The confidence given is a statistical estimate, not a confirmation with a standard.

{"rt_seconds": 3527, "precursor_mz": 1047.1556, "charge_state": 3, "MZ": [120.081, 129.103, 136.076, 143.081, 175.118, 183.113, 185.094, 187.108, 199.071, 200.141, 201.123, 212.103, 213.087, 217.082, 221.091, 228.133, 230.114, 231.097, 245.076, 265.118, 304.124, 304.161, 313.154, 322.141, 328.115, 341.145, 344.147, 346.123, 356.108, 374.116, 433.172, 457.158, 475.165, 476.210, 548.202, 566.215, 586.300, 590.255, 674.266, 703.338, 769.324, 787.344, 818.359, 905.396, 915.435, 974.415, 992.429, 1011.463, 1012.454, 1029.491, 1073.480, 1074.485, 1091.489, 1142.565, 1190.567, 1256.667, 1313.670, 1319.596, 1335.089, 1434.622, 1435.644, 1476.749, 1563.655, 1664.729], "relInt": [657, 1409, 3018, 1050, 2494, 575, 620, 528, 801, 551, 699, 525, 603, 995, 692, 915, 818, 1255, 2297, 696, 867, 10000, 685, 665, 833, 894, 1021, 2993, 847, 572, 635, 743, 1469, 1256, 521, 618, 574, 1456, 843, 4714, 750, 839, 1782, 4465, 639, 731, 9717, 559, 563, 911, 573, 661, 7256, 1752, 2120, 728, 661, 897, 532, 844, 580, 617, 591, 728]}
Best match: AASEEGELKNILGYTEDEVVSSDLNGDER [very strong]
Modifications: none | Error: -0.9 ppm | Explained intensity: 87% | Precursor neutral mass: 3138.445 Da
Assigned peaks:
  175.118 y1
  304.161 y2
  476.210 y4
  590.255 y5
  703.338 y6
  818.359 y7
  905.396 y8
  992.429 y9
  1091.489 y10
  1190.567 y11
  1319.596 y12
  1434.622 y13
  1563.655 y14
  1664.729 y15
  143.081 b2
  230.114 b3
  674.266 b7
  787.344 b8
  915.435 b9
  1029.491 b10
  1142.565 b11
  974.415 y9-H2O
  1073.480 y10-H2O
  1074.485 y10-NH3
  212.103 b3-H2O
  341.145 b4-H2O
  769.324 b8-H2O
  1011.463 b10-H2O
  1012.454 b10-NH3
  187.108 int. VS
  199.071 int. SE-H2O
  213.087 int. TE-H2O
  217.082 int. SE
  221.091 int. GY
  228.133 int. NI
  231.097 int. TE
  245.076 int. ED
  265.118 int. YT
  322.141 int. GYT
  328.115 int. SEE-H2O
  344.147 int. DEV
  346.123 int. SEE
  356.108 int. EDE-H2O
  374.116 int. EDE
  475.165 int. TEDE
  136.076 imm. Y

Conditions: Sample details: material: conidial surface peptides (trypsin shaving); medium: potato dextrose agar. Proteins were cut into peptides with trypsin. Instrument: Q Exactive HF.